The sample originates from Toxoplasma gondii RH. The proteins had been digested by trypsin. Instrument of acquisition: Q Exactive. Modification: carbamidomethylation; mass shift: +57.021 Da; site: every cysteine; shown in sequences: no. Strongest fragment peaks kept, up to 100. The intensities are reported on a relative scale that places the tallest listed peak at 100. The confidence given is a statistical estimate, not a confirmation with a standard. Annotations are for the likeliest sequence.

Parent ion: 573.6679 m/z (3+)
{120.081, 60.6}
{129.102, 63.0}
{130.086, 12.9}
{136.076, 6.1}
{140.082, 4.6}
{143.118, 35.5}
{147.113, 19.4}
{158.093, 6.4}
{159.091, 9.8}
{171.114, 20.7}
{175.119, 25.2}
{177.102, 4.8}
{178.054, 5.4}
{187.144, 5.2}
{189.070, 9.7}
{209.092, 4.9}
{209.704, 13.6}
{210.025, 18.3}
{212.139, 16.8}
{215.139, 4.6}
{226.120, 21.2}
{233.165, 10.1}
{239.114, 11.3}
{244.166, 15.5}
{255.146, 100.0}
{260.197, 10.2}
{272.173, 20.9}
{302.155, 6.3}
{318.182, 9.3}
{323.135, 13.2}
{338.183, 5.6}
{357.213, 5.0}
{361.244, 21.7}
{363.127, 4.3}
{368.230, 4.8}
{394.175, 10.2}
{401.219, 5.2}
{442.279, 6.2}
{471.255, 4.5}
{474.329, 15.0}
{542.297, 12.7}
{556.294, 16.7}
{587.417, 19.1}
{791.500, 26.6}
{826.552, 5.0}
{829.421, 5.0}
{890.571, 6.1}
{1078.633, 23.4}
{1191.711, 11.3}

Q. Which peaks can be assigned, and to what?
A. 120.081 (immonium F) | 129.102 (y1-H2O) | 130.086 (y1-NH3) | 143.118 (a2) | 147.113 (y1) | 171.114 (b2) | 260.197 (y2) | 302.155 (IGM internal) | 318.182 (GFL internal) | 361.244 (y3) | 401.219 (IGMV internal) | 471.255 (DNKI internal) | 474.329 (y4) | 587.417 (y5) | 791.500 (y7) | 829.421 (b8) | 890.571 (y8) | 1078.633 (y10) | 1191.711 (y11)

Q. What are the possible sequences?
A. VADNKIGMVGFLITLK
Posterior probability: 0.99

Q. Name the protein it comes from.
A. Acetyl-CoA carboxylase ACC1 (TGVEG_221320, B9QH60), residues 1944 to 1959; number of other genes with the same peptide: 1.

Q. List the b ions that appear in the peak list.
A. b2 and b8.

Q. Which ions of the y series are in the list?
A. y1, y2, y3, y4, y5, y7, y8, y10 and y11.